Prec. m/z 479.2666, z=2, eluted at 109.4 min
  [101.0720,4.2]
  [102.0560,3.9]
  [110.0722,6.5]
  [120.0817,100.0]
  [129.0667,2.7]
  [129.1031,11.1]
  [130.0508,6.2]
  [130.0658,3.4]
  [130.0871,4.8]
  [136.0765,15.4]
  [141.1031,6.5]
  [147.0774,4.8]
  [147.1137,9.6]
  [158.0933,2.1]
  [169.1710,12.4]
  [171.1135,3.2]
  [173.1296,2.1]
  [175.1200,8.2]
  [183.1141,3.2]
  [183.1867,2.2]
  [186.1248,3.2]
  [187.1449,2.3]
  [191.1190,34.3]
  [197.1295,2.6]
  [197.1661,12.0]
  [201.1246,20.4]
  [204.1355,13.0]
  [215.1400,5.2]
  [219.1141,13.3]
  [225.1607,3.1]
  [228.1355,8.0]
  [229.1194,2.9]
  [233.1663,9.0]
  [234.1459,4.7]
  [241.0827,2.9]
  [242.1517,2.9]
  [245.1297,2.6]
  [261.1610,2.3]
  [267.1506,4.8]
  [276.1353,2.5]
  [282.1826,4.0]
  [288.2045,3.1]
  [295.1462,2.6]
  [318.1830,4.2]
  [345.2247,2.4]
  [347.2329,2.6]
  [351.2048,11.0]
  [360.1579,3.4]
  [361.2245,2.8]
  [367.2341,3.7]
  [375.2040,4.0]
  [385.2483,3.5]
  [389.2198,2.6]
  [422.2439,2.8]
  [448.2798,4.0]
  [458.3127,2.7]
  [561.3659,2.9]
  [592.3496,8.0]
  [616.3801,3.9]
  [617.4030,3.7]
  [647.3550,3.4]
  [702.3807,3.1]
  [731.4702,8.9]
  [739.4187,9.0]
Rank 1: AFFIGAFGK
Confidence in the match: confident, 99%
Formula: C49H68N10O10 | Theoretical neutral mass: 956.5120 Da | Bond coverage: 6 of 8 | Source protein: Mitochondrial thiamine pyrophosphate carrier 1 (CAALFM_C304630WA, Q5ANI2) | Residues: 248-256 | Taxon: Candida albicans | Stretches of unproven order: A1-F2, I4-G5
Assigned peaks:
120.08 imm(F)
191.12 a2
219.11 b2
204.14 y2
129.10 y1-18
351.20 y3
147.11 y1
233.17 internal FI-28
739.42 y7
592.35 y6
267.15 internal FF-28
130.09 y1-17
318.18 internal FIG
101.07 internal GA-28
186.12 y2-18
171.11 internal IG
242.15 internal IGA
422.24 y4
129.07 internal GA
295.15 internal FF
389.22 internal FIGA
276.14 internal GAF
261.16 internal FI

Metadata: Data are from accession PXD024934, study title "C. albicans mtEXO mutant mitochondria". The sample was taken from Candida albicans. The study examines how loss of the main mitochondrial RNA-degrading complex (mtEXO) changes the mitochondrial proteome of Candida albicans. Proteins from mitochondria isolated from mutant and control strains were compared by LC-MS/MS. Isolated mitochondria; filter-aided sample preparation with trypsin digestion on 30 kDa spin filters; LC-MS/MS on an LTQ Orbitrap Elite. Sample details: material: isolated mitochondria; extract: FASP trypsin digest. The peptides result from digestion with trypsin. MS instrument: LTQ Orbitrap Elite | fragmentation: HCD.